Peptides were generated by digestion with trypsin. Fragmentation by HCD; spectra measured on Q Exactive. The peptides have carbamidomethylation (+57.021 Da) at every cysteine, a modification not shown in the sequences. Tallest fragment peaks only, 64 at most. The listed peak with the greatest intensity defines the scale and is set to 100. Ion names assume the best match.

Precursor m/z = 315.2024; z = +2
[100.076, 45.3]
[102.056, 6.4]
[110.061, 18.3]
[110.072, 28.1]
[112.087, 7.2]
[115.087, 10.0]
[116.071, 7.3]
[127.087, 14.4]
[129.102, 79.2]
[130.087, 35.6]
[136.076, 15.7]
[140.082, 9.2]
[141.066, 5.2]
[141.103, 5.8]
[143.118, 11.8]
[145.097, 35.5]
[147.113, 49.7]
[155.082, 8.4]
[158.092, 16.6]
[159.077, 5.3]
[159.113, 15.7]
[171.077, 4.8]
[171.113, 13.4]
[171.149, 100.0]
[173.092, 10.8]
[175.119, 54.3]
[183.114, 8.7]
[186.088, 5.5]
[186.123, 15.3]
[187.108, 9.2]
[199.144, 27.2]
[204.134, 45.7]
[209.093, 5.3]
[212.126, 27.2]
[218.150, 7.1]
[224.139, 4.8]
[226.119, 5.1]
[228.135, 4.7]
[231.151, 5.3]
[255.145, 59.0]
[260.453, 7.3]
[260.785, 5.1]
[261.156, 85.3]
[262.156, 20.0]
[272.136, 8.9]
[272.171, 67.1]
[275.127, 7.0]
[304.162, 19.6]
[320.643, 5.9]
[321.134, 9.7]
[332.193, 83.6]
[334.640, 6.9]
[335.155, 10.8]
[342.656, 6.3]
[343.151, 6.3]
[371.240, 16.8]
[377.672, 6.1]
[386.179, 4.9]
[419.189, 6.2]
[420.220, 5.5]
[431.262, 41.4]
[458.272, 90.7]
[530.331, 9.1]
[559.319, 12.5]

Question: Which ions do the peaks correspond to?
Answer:
  147.113 y1 +K
  204.134 y2 +G
  261.156 y3 +G
  332.193 y4 +A
  431.262 y5 +V
  530.331 y6 +V
  199.144 b2 +VV
  129.102 y1-H2O
  130.087 y1-NH3
  186.123 y2-H2O
  187.108 y2-NH3
  171.149 a2
  186.088 int(AGG)
  228.135 int(VAG)

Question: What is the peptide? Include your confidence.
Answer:
#1 VVVAGGK (confident, 99%)

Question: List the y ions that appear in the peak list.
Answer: y1, y2, y3, y4, y5 and y6.